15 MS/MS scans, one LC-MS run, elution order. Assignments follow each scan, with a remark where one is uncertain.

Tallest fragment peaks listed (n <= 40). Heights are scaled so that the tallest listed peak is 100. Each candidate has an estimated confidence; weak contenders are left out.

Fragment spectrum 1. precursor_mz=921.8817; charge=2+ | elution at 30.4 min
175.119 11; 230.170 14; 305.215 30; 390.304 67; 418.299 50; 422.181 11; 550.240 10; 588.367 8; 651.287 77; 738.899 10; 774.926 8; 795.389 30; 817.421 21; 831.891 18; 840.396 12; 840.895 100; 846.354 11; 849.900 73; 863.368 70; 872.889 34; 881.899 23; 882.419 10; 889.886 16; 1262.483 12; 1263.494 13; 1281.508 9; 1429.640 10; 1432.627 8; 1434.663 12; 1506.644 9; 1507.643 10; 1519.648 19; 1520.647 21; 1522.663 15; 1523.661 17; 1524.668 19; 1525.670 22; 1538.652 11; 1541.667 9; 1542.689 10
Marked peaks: 175.119 = y1 | 422.181 = y3 | 550.240 = y4 | 651.287 = y5 | 863.368 = y7 | 418.299 = b1 | 588.367 = b3-CH4SO | 390.304 = a1 | 305.215 = cleaved tag
Peptide call: [+304.2071]-IM[+15.9949]SC[+57.0215]S[+79.9663]PDTQC[+57.0215]SR via the M+1 peak 0.65; or [+304.2071]-IM[+15.9949]S[+79.9663]C[+57.0215]SPDTQC[+57.0215]SR via the M+1 peak 0.15; or anything else 0.20
The site of the modification is ambiguous.
Measured neutral mass: 1841.749 Da (M+1 peak)

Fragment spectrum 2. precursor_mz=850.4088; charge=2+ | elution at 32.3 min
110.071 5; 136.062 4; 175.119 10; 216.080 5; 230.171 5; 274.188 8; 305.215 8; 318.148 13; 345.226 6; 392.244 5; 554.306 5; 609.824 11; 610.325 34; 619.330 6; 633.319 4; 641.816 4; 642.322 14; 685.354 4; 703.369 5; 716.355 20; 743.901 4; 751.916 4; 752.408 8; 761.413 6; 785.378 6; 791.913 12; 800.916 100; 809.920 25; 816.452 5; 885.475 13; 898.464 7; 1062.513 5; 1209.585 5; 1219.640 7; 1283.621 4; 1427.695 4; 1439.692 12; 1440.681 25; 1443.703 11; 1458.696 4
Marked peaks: 175.119 = y1 | 274.188 = y2 | 716.355 = y6 | 392.244 = b1 | 703.369 = b4 | 816.452 = b5 | 785.378 = y7-H3PO4 | 898.464 = y8-H3PO4 | 1209.585 = y11-H3PO4 | 685.354 = b4-H2O | 885.475 = b6-H3PO4 | 1062.513 = b7-H2O | 800.916 = parent-H3PO4^2 | 110.071 = imm(H) | 305.215 = cleaved tag
Peptide call: [+304.2071]-SSSHLS[+79.9663]PSEEVR via the M+1 peak 0.95
Theoretical neutral mass: 1697.7946 Da | Intensity explained: 47% | Measured neutral mass: 1698.803 Da (M+1 peak)

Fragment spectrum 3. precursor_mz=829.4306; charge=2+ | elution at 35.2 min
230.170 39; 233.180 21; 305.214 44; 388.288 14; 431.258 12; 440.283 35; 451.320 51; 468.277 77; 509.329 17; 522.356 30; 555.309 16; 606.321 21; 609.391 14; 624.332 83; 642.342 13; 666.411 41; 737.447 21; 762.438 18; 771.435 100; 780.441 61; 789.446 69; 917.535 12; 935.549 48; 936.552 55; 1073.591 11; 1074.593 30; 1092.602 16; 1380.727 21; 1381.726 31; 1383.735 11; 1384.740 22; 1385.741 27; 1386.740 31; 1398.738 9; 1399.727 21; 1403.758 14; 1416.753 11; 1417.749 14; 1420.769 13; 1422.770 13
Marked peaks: 451.320 = y1 | 522.356 = y2 | 609.391 = y3 | 666.411 = y4 | 737.447 = y5 | 935.549 = y7 | 468.277 = b1 | 555.309 = b2 | 917.535 = y7-H2O | 624.332 = b3-H3PO4 | 440.283 = a1 | 305.214 = cleaved tag | 936.552 = y7 iso1
Peptide call: [+304.2071]-YSS[+79.9663]PTAGSAK[+304.2071] via the M+1 peak 0.95
Theoretical neutral mass: 1655.8417 Da | Intensity explained: 44% | Measured neutral mass: 1656.847 Da (M+1 peak)

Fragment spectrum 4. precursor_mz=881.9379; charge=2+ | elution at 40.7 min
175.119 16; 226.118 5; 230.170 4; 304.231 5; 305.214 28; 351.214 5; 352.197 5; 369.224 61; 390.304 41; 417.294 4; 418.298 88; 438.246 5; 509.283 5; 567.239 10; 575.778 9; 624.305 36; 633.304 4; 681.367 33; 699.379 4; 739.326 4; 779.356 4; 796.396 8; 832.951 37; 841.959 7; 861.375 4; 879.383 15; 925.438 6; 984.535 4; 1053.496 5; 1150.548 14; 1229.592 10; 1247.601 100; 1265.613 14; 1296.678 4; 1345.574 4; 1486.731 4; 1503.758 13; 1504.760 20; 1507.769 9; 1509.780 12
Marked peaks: 175.119 = y1 | 369.224 = y3 | 1345.574 = y12 | 418.298 = b1 | 984.535 = b6 | 351.214 = y3-H2O | 352.197 = y3-NH3 | 438.246 = y4-H3PO4 | 509.283 = y5-H3PO4 | 681.367 = y7-H3PO4 | 796.396 = y8-H3PO4 | 925.438 = y9-H3PO4 | 1053.496 = y10-H3PO4 | 567.239 = y10-H2O^2 | 1150.548 = y11-H3PO4 | 575.778 = y11-H3PO4^2 | 1247.601 = y12-H3PO4 | 624.305 = y12-H3PO4^2 | 1296.678 = b10-H3PO4 | 390.304 = a1 | 832.951 = parent-H3PO4^2 | 226.118 = internal-PQ | 305.214 = cleaved tag
Peptide call: [+304.2071]-LPPQEDATAS[+79.9663]PPR 0.99
Theoretical neutral mass: 1761.8623 Da | Precursor error: -0.6 ppm | Intensity explained: 80% | Measured neutral mass: 1761.861 Da

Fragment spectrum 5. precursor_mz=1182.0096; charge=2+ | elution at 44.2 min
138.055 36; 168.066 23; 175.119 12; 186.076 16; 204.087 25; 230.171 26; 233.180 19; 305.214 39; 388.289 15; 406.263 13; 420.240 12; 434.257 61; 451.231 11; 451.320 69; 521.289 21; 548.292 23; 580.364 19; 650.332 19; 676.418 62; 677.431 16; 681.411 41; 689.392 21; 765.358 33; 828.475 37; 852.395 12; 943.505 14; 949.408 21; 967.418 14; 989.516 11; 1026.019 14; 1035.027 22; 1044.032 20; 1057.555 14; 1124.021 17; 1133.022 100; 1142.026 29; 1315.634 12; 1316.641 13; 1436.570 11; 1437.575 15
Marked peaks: 451.320 = y1 | 580.364 = y2 | 681.411 = y3 | 828.475 = y4 | 943.505 = y5 | 1057.555 = y6 | 1315.634 = y8 | 434.257 = b1 | 521.289 = b2 | 650.332 = b3 | 765.358 = b4 | 949.408 = b6-H3PO4 | 1436.570 = b10-H3PO4 | 406.263 = a1 | 305.214 = cleaved tag | 1316.641 = y8 iso1 | 1437.575 = b10-H3PO4 iso1
Peptide call: [+304.2071]-ESEDS[+79.9663]DEENDFTEK[+304.2071] via the M+1 peak 0.99
Theoretical neutral mass: 2361.0030 Da | Intensity explained: 45% | Measured neutral mass: 2362.005 Da (M+1 peak)

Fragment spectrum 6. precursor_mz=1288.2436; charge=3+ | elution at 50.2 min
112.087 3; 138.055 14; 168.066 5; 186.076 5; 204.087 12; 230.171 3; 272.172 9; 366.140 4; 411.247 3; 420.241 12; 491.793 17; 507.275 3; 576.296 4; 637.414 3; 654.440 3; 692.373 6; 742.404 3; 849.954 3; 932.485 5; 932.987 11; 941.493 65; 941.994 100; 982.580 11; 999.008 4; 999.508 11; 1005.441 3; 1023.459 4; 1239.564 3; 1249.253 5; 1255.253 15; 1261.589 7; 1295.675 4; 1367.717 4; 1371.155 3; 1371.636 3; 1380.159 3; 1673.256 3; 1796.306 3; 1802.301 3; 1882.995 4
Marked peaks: 272.172 = y2 | 654.440 = y5 | 982.580 = y8 | 491.793 = y8^2 | 692.373 = y12^2 | 941.493 = y17^2 | 999.008 = y18^2 | 420.241 = b1 | 507.275 = b2 | 1023.459 = b7 | 411.247 = y3-NH3 | 637.414 = y5-NH3 | 1295.675 = y11-NH3 | 932.485 = y17-H2O^2 | 932.987 = y17-NH3^2 | 576.296 = b3-H2O | 1005.441 = b7-H2O | 112.087 = imm(R-NH3) | 941.994 = y17^2 iso1 | 999.508 = y18^2 iso1
Peptide call: [+304.2071]-DSSGQEDETQSS[+79.9663]NDDPSQSVASQDAQEIIRPR via the M+2 peak 0.30; or [+304.2071]-DSSGQEDETQS[+79.9663]SNDDPSQSVASQDAQEIIRPR via the M+2 peak 0.30; or [+304.2071]-DSSGQEDET[+79.9663]QSSNDDPSQSVASQDAQEIIRPR via the M+2 peak 0.20; or [+304.2071]-DSS[+79.9663]GQEDETQSSNDDPSQSVASQDAQEIIRPR via the M+2 peak 0.05
The site of the modification is ambiguous.
Measured neutral mass: 3861.709 Da (M+2 peak)

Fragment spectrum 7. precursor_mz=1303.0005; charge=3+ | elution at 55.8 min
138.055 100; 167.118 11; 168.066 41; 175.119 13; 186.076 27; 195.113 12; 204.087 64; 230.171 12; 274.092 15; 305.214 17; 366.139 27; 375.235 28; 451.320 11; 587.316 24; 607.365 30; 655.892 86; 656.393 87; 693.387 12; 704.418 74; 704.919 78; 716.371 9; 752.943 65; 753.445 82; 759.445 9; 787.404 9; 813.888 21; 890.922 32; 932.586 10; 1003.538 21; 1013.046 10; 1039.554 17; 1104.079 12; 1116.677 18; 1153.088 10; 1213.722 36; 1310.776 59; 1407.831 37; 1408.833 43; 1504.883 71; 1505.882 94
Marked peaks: 175.119 = y1 | 375.235 = y3 | 587.316 = y5 | 1116.677 = y7 | 1213.722 = y8 | 607.365 = y8^2 | 1310.776 = y9 | 655.892 = y9^2 | 1407.831 = y10 | 704.418 = y10^2 | 1504.883 = y11 | 752.943 = y11^2 | 1153.088 = y19-NH3^2 | 693.387 = b7-H3PO4^2 | 305.214 = cleaved tag | 656.393 = y9^2 iso1 | 704.919 = y10^2 iso1 | 753.445 = y11^2 iso1 | 1408.833 = y10 iso1 | 1505.882 = y11 iso1
Peptide call: [+304.2071]-S[+79.9663]K[+304.2071]GS[+79.9663]LEITESQSADAEPPPPPK[+304.2071]PDLSR via the M+1 peak 0.60; or [+304.2071]-S[+79.9663]K[+304.2071]GSLEITES[+79.9663]QSADAEPPPPPK[+304.2071]PDLSR via the M+1 peak 0.05; or [+304.2071]-S[+79.9663]K[+304.2071]GSLEITESQS[+79.9663]ADAEPPPPPK[+304.2071]PDLSR via the M+1 peak 0.05; or anything else 0.30
The site of the modification is ambiguous.
Measured neutral mass: 3905.980 Da (M+1 peak)

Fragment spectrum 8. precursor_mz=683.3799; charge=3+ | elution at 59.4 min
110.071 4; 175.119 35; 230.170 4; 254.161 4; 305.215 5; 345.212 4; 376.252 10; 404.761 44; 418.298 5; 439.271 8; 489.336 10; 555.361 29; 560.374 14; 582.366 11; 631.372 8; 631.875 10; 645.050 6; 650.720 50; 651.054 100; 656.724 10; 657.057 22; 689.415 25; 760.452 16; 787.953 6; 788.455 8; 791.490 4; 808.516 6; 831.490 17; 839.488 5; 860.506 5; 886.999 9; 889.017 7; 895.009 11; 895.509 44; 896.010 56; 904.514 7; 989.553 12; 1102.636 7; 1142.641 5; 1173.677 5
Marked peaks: 175.119 = y1 | 555.361 = y5 | 808.516 = y7 | 404.761 = y7^2 | 376.252 = b1 | 489.336 = b2 | 560.374 = b3 | 689.415 = b4 | 760.452 = b5 | 831.490 = b6 | 791.490 = y7-NH3 | 439.271 = y8-H3PO4^2 | 631.372 = y12-H3PO4^2 | 787.953 = y15-H3PO4^2 | 1142.641 = b9-H3PO4 | 650.720 = parent-H3PO4^3 | 254.161 = internal-PR | 305.215 = cleaved tag | 631.875 = y12-H3PO4^2 iso1 | 651.054 = parent-H3PO4^3 iso1 | 788.455 = y15-H3PO4^2 iso1
Peptide call: [+304.2071]-ALAEAALES[+79.9663]PRPALVR 0.99
Theoretical neutral mass: 2047.1152 Da | Precursor error: +1.3 ppm | Intensity explained: 64% | Measured neutral mass: 2047.118 Da

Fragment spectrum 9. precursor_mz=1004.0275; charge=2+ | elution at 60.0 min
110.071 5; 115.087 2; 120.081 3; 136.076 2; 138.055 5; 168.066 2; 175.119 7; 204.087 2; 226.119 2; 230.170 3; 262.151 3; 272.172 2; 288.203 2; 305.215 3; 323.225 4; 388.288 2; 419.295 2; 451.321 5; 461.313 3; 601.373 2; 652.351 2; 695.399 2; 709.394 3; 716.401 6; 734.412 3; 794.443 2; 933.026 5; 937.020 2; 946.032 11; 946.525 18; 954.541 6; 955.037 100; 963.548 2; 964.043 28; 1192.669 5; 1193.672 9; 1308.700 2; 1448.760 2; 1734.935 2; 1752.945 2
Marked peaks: 175.119 = y1 | 1192.669 = y11 | 461.313 = b1 | 601.373 = b3-H3PO4 | 716.401 = b4-H3PO4 | 652.351 = b10-H3PO4^2 | 954.541 = parent-H3PO4^2 | 120.081 = imm(F) | 305.215 = cleaved tag | 955.037 = parent-H3PO4^2 iso1 | 1193.672 = y11 iso1
Peptide call: [+304.2071]-RAS[+79.9663]DTSLTQGIVAFR via the M+1 peak 0.85; or anything else 0.15
Theoretical neutral mass: 2005.0318 Da | Intensity explained: 54% | Measured neutral mass: 2006.040 Da (M+1 peak)

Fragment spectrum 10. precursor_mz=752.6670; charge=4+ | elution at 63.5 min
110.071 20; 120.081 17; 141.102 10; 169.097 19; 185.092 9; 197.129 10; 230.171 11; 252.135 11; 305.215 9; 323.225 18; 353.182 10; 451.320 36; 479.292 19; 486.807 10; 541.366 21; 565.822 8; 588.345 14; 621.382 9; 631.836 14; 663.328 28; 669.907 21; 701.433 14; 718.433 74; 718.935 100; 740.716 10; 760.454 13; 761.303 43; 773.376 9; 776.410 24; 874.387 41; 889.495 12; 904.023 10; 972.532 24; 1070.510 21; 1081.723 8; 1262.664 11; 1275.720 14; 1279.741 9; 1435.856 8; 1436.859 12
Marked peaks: 451.320 = y1 | 1081.723 = y4 | 541.366 = y4^2 | 621.382 = y5^2 | 669.907 = y6^2 | 1435.856 = y7 | 718.433 = y7^2 | 479.292 = y7^3 | 761.303 = b4 | 874.387 = b5 | 663.328 = b4-H3PO4 | 776.410 = b5-H3PO4 | 889.495 = b6-H3PO4 | 1070.510 = b7-H2O | 141.102 = internal-PA-CO | 169.097 = internal-PA | 305.215 = cleaved tag | 718.935 = y7^2 iso1 | 1436.859 = y7 iso1
Peptide call: [+304.2071]-SS[+79.9663]SDLITLPATTPPC[+57.0215]PTK[+304.2071]K[+304.2071] via the M+1 peak 0.45; or [+304.2071]-SSS[+79.9663]DLITLPATTPPC[+57.0215]PTK[+304.2071]K[+304.2071] via the M+1 peak 0.30; or [+304.2071]-S[+79.9663]SSDLITLPATTPPC[+57.0215]PTK[+304.2071]K[+304.2071] via the M+1 peak 0.15
The site of the modification is ambiguous.
Measured neutral mass: 3006.639 Da (M+1 peak)

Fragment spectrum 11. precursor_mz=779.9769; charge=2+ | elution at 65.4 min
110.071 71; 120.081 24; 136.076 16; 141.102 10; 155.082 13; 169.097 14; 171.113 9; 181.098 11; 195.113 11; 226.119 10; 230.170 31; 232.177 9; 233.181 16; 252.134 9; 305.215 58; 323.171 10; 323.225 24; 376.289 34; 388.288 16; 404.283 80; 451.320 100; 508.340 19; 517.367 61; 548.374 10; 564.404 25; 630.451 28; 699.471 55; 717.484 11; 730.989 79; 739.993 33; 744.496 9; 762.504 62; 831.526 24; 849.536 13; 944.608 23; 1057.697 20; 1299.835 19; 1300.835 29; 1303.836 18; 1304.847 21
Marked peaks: 451.320 = y1 | 564.404 = y2 | 762.504 = y4 | 404.283 = b1 | 517.367 = b2 | 630.451 = b3 | 744.496 = y4-H2O | 831.526 = y5-H3PO4 | 944.608 = y6-H3PO4 | 1057.697 = y7-H3PO4 | 699.471 = b4-H3PO4 | 376.289 = a1 | 730.989 = parent-H3PO4^2 | 305.215 = cleaved tag
Peptide call: [+304.2071]-VLIS[+79.9663]PTLK[+304.2071] 0.98
Theoretical neutral mass: 1557.9392 Da | Precursor error: +0.0 ppm | Intensity explained: 58% | Measured neutral mass: 1557.939 Da

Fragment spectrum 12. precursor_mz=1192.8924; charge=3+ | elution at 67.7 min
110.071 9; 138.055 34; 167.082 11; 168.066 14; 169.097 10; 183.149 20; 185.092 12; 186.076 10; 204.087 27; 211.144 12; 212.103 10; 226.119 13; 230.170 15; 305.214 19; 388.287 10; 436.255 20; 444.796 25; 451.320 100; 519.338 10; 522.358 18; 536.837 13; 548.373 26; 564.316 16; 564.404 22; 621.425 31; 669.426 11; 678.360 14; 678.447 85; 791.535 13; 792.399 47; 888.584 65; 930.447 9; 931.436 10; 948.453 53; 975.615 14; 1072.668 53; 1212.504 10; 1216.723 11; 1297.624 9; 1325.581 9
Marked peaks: 451.320 = y1 | 564.404 = y2 | 621.425 = y3 | 678.447 = y4 | 791.535 = y5 | 888.584 = y6 | 444.796 = y6^2 | 975.615 = y7 | 1072.668 = y8 | 536.837 = y8^2 | 1216.723 = y10 | 436.255 = b1 | 564.316 = b2 | 678.360 = b3 | 792.399 = b4 | 948.453 = b6-H3PO4 | 1212.504 = b8-H3PO4 | 1325.581 = b9-H3PO4 | 167.082 = internal-SP-H2O | 183.149 = internal-PL-CO | 185.092 = internal-SP | 211.144 = internal-PL | 212.103 = internal-PN | 305.214 = cleaved tag
Peptide call: [+304.2071]-MQNNSS[+79.9663]PS[+79.9663]ISPNTSFTSDGSPSPLGGIK[+304.2071] via the M+1 peak 0.35; or [+304.2071]-MQNNSS[+79.9663]PSIS[+79.9663]PNTSFTSDGSPSPLGGIK[+304.2071] via the M+1 peak 0.25; or [+304.2071]-MQNNS[+79.9663]SPS[+79.9663]ISPNTSFTSDGSPSPLGGIK[+304.2071] via the M+1 peak 0.05; or [+304.2071]-MQNNSS[+79.9663]PSISPNTS[+79.9663]FTSDGSPSPLGGIK[+304.2071] via the M+1 peak 0.05; or anything else 0.30
The site of the modification is ambiguous.
Measured neutral mass: 3575.655 Da (M+1 peak)

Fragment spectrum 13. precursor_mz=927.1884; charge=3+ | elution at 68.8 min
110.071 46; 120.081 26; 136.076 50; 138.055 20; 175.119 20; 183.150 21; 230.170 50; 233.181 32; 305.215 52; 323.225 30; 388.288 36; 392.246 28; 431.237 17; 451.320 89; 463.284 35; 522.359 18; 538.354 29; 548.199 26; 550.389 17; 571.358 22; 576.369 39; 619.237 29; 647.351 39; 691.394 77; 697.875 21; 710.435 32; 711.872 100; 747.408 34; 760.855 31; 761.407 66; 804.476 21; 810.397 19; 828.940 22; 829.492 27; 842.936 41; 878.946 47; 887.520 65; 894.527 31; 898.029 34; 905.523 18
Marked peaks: 451.320 = y1 | 571.358 = y4^2 | 392.246 = b1 | 463.284 = b2 | 576.369 = b3 | 691.394 = b4 | 804.476 = b5 | 887.520 = b6-H3PO4 | 305.215 = cleaved tag
Peptide call: [+304.2071]-SAIDLT[+79.9663]PIVVEDK[+304.2071]EEK[+304.2071] via the M+1 peak 0.99
Theoretical neutral mass: 2777.5285 Da | Intensity explained: 29% | Measured neutral mass: 2778.543 Da (M+1 peak)

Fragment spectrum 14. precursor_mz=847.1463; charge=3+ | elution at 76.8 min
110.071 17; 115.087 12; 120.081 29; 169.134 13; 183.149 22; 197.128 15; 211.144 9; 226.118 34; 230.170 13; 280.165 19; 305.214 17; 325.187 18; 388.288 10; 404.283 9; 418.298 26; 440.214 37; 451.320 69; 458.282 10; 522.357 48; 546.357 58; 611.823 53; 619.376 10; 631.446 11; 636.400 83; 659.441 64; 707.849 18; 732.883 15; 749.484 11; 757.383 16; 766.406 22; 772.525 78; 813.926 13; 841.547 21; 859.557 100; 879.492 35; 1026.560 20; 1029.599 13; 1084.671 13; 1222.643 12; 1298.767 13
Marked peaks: 451.320 = y1 | 522.357 = y2 | 636.400 = y3 | 749.484 = y4 | 418.298 = b1 | 546.357 = b2 | 659.441 = b3 | 772.525 = b4 | 859.557 = b5 | 1084.671 = b7 | 1298.767 = b9 | 619.376 = y3-NH3 | 458.282 = y6-H3PO4^2 | 1029.599 = y7-H3PO4 | 1222.643 = y8-H2O | 611.823 = y8-H2O^2 | 841.547 = b5-H2O | 631.446 = a3 | 183.149 = internal-PI-CO | 211.144 = internal-PI | 226.118 = internal-PQ | 325.187 = internal-PQV | 440.214 = internal-PQVD | 305.214 = cleaved tag
Peptide call: [+304.2071]-LQLLSPQVDINS[+79.9663]PINAK[+304.2071] via the M+1 peak 0.99
Theoretical neutral mass: 2537.4115 Da | Intensity explained: 75% | Measured neutral mass: 2538.417 Da (M+1 peak)

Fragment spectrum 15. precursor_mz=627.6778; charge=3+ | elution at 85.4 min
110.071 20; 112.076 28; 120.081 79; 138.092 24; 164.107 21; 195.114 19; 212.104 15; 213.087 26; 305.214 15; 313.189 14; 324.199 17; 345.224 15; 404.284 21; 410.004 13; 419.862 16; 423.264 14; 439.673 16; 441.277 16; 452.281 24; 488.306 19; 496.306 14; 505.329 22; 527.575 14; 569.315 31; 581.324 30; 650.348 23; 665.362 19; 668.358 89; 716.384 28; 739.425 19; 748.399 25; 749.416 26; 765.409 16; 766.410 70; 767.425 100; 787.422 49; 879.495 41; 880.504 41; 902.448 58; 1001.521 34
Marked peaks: 345.224 = y3 | 569.315 = y5 | 716.384 = y6 | 787.422 = y7 | 902.448 = y8 | 1001.521 = y9 | 452.281 = b1 | 581.324 = b2 | 668.358 = b3 | 767.425 = b4 | 880.504 = b5 | 650.348 = b3-H2O | 749.416 = b4-H2O | 739.425 = a4 | 110.071 = imm(H) | 120.081 = imm(F) | 305.214 = cleaved tag
Peptide call: [+304.2071]-FESVLVDAFSHVAR 0.99
Theoretical neutral mass: 1880.0117 Da | Precursor error: -0.1 ppm | Intensity explained: 58% | Measured neutral mass: 1880.012 Da

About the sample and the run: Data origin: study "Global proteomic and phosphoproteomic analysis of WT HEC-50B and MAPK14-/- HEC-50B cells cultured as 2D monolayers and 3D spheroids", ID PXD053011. Derived from Homo sapiens. Sample details: strain: HEC-50B; material: cells; time: 12 days culture; extract: phosphopeptides (Fe-NTA enrichment); mixed conditions: wild type and MAPK14 knockout, 2D monolayer and 3D spheroid; fraction: 2. Enzyme used for proteolysis: trypsin. MS instrument: Orbitrap Exploris 480 | fragmentation: HCD.